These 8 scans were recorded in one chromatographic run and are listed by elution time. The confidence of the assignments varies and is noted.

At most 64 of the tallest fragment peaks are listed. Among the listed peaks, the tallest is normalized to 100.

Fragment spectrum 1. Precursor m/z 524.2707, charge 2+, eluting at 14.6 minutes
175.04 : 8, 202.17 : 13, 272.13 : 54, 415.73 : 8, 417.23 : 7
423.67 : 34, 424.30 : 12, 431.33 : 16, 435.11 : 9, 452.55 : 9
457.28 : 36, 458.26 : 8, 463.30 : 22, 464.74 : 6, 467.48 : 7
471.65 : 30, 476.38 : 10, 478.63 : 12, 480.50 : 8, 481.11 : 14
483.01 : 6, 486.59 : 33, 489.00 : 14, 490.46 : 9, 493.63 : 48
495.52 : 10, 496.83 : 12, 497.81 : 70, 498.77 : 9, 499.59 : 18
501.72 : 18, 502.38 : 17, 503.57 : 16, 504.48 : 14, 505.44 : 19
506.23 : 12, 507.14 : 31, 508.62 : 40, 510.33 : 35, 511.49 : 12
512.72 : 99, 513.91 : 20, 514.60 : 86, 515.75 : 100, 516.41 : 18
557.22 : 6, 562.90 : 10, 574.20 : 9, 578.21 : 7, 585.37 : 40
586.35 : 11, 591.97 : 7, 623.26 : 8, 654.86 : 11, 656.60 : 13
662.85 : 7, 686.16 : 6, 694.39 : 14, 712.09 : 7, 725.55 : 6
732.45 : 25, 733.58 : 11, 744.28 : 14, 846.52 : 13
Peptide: SNNFQK[+57.0215]PR, 0.90
Mods: carbamidomethylation on K6 | Chemical formula: C44H70N16O14 | Theoretical neutral mass: 1046.5257 Da | Observed mass: 1046.527 Da | Order taken from the database: S1-N2
Peak labels: {"y1": 175.04, "b2": 202.17, "y2": 272.13, "y6^2": 423.67, "y3": 457.28, "y3 13C": 458.26, "b4": 463.30, "precursor-H2O^2": 515.75, "b5-NH3": 574.20, "y4": 585.37, "y4 13C": 586.35, "y5": 732.45, "y5 13C": 733.58, "y6": 846.52}

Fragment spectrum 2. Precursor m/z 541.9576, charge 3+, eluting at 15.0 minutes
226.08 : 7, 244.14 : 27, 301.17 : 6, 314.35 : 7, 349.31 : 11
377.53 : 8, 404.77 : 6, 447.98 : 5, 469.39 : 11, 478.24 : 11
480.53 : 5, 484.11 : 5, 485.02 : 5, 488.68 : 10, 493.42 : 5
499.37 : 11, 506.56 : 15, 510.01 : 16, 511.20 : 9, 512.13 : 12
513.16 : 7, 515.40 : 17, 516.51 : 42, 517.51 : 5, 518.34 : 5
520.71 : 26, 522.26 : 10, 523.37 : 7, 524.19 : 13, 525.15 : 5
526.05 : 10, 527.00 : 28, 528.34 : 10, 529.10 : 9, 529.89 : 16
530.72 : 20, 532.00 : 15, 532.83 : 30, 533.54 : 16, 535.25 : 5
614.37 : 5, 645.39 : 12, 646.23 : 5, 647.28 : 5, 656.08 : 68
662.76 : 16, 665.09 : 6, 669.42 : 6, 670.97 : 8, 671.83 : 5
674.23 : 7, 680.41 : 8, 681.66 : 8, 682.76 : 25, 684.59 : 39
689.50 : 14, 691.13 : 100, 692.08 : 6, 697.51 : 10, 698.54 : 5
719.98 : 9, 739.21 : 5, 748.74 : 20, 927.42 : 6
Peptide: K[+57.0215]KPEEEEPKVEPK, 0.25 or KK[+57.0215]PEEEEPKVEPK, 0.25 or [+57.0215]-KKPEEEEPKVEPK, 0.10
The site of the modification is ambiguous.
Observed mass: 1622.851 Da
Peak labels under the best match: {"y2": 244.14, "b2": 314.35, "y6^2": 349.31, "y8^2": 478.24, "b4-H2O": 522.26, "y11^2": 656.08, "b5": 669.42, "b11^2": 691.13, "y6": 697.51, "y6 13C": 698.54, "y12^2": 719.98, "b7": 927.42}

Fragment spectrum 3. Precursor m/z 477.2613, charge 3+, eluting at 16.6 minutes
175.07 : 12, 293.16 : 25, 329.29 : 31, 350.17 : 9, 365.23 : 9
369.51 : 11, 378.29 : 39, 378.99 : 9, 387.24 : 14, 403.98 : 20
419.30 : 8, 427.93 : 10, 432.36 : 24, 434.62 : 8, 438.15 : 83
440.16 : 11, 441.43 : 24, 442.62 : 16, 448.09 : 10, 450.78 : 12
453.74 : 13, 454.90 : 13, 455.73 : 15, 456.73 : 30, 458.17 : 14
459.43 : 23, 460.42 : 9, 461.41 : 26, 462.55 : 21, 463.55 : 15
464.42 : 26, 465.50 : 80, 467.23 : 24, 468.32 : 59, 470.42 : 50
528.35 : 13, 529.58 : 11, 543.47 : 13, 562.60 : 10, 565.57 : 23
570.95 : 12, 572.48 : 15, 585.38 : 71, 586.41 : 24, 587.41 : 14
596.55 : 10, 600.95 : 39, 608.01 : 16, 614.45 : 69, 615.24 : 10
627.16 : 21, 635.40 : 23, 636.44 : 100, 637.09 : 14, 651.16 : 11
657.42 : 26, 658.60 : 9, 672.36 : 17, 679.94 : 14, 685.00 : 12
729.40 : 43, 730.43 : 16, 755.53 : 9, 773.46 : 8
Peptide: ASAAAKSE[+57.0215]PVSVQK, 0.45 or ASAAAK[+57.0215]SEPVSVQK, 0.40
The site of the modification is ambiguous.
Protein: PDZ and LIM domain protein 5 (Pdlim5, Q8CI51) | Observed mass: 1428.762 Da
Peak labels under the best match: {"y6^2": 329.29, "b8-H2O^2": 378.29, "b8^2": 387.24, "y4": 461.41, "y8^2": 465.50, "y10^2": 565.57, "y11^2": 600.95, "y12^2": 636.44, "y6": 657.42, "y6 13C": 658.60, "y13^2": 679.94, "b8": 773.46}

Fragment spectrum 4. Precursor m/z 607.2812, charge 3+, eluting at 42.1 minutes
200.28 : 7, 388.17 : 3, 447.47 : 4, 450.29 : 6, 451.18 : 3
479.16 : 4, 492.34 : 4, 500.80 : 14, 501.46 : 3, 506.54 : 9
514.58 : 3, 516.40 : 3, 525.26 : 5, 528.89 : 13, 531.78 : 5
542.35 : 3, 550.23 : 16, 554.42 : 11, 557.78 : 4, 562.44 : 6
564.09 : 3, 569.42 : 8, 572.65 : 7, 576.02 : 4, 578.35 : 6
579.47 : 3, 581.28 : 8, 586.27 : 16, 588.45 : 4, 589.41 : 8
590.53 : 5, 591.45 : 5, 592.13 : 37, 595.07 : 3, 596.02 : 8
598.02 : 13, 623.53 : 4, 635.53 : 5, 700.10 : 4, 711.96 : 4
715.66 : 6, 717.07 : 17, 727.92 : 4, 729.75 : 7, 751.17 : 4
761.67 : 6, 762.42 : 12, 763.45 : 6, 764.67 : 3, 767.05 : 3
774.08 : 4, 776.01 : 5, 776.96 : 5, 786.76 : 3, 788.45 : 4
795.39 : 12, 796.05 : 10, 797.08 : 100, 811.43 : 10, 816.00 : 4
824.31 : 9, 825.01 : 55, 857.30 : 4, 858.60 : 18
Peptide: NIC[+57.0215]YVITH[+57.0215]GDAKDQE, 0.35 or NIC[+57.0215]YVITHGDAK[+57.0215]DQE, 0.20 or NIC[+57.0215]YVITHGD[+57.0215]AKDQE, 0.05
The site of the modification is ambiguous.
Observed mass: 1818.822 Da
Peak labels under the best match: {"b3": 388.17, "y10^2": 586.27, "y12^2": 717.07, "y7": 762.42, "y13^2": 797.08}

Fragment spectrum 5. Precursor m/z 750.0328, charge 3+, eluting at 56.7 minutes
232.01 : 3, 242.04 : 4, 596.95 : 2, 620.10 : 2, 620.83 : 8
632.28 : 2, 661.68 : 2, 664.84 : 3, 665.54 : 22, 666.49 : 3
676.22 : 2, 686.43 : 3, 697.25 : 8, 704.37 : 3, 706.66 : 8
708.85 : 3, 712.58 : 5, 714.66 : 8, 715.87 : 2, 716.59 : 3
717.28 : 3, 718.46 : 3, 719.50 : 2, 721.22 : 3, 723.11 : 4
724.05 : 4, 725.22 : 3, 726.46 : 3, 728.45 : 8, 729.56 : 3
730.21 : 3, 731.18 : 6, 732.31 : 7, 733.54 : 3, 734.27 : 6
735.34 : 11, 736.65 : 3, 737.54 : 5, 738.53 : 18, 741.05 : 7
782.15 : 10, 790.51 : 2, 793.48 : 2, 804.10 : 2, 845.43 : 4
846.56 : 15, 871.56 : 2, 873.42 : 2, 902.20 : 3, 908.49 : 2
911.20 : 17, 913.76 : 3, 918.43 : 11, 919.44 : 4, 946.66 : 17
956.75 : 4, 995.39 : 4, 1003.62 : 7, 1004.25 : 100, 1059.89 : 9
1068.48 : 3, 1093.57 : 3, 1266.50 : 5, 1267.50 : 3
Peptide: LQDAEEAVEAVNAK[+57.0215]C[+57.0215]SSLEK, 0.40 or LQDAEEAVEAVNAKC[+57.0215]SSLE[+57.0215]K, 0.25 or LQDAEEAVEAVNAKC[+57.0215]SSLEK[+57.0215], 0.05
The site of the modification is ambiguous.
Observed mass: 2247.077 Da
Peak labels under the best match: {"b2": 242.04, "y10^2": 596.95, "y11^2": 632.28, "b6": 686.43, "y19-H2O^3 or y19-NH3^3": 706.66, "y14^2": 782.15, "y15^2": 846.56, "y7": 908.49, "y16^2": 911.20, "y17^2": 946.66, "y18^2": 1004.25, "y9": 1093.57}

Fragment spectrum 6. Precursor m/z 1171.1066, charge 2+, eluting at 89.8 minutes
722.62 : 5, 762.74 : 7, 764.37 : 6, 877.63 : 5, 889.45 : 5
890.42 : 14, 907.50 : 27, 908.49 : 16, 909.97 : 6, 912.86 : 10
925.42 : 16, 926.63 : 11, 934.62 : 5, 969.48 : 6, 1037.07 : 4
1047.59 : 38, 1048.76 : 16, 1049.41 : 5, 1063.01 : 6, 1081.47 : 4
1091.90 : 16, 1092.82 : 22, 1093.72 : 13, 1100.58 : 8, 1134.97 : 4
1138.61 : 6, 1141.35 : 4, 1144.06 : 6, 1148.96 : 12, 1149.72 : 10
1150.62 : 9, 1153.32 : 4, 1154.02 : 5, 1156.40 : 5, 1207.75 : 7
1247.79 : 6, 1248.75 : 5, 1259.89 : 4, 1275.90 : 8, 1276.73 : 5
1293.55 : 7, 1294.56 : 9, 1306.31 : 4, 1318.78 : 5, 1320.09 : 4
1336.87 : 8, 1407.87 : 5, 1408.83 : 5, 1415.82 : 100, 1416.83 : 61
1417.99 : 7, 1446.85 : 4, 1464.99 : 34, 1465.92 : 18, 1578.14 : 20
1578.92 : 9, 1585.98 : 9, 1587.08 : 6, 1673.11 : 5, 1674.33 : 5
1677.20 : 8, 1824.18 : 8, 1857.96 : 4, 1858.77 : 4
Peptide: ASGPGLNASGIPASLPVEFTIDAR via the M+1 peak, 0.35
Observed mass: 2340.199 Da (M+1 peak)
Peak labels: {"y6": 722.62, "b11-H2O": 907.50, "b11": 925.42, "y9": 1047.59, "y9 13C": 1048.76, "y22^2": 1091.90, "y11": 1247.79, "y11 13C": 1248.75, "b15-H2O": 1275.90, "b15": 1293.55, "y12": 1318.78, "y13": 1415.82, "y13 13C": 1416.83, "y15": 1585.98, "y15 13C": 1587.08, "y16": 1673.11, "y18": 1857.96, "y18 13C": 1858.77}

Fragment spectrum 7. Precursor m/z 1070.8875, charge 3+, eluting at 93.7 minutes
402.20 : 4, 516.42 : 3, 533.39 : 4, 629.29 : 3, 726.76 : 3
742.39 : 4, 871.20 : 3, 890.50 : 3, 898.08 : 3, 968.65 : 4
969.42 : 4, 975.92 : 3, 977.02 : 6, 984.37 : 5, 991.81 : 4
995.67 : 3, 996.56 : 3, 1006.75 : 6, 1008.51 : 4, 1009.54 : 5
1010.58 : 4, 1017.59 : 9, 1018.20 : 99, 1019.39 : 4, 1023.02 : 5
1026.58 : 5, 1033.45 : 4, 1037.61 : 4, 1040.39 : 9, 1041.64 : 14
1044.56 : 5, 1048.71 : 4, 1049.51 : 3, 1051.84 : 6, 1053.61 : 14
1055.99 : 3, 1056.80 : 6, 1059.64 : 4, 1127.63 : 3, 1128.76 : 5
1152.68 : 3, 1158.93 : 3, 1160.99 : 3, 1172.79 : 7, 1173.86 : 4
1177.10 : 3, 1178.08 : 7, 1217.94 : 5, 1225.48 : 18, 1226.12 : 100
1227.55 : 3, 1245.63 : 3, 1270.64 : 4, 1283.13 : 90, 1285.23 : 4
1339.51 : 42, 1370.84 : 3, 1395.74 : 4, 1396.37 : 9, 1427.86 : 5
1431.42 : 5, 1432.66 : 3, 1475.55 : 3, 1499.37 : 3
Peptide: NFSAIINPPQAC[+57.0215]ILAIGASEDKLIPADNEK via the M+1 peak, 0.20 or NFSAIINPPQAC[+57.0215]ILAIGASEDKLIPADN[+0.9840]EK, 0.10 or NFSAIIN[+0.9840]PPQAC[+57.0215]ILAIGASEDKLIPADNEK, 0.10 or NFSAIINPPQ[+0.9840]AC[+57.0215]ILAIGASEDKLIPADNEK, 0.10
Observed mass: 3209.641 Da (M+1 peak)
Peak labels under the best match: {"b4-H2O": 402.20, "b5": 533.39, "b6-NH3": 629.29, "b7-H2O": 742.39, "y9-H2O": 1009.54, "y21^2": 1128.76, "y22^2": 1177.10, "y23^2": 1226.12, "y24^2": 1283.13, "y25^2": 1339.51, "y26^2": 1395.74, "y27^2": 1431.42}

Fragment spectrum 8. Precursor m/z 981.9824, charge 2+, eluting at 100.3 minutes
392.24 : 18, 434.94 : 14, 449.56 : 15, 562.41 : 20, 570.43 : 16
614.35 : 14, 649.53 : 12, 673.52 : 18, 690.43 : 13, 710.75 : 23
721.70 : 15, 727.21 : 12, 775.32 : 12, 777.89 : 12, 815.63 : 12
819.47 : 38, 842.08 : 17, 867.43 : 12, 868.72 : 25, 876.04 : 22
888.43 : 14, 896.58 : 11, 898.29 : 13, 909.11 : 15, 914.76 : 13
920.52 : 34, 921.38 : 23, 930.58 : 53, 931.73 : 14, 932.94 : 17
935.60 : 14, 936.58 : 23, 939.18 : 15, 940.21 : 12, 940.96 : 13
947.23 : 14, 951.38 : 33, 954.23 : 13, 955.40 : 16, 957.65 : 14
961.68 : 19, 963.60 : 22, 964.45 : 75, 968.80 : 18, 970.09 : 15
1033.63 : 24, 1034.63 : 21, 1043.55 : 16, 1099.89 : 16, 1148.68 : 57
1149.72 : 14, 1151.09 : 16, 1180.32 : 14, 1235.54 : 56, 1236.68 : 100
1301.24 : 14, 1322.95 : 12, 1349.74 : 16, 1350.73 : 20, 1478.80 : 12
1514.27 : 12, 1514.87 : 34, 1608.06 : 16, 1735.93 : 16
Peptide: not identified
Observed mass: 1961.950 Da

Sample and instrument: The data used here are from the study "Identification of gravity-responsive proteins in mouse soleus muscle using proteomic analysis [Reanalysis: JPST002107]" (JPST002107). Source species: Mus musculus. The proteins underwent trypsin digestion. The mass spectrometer used was LTQ Orbitrap Elite, with CID as the fragmentation method. Fragment m/z values are accurate only to about 0.5.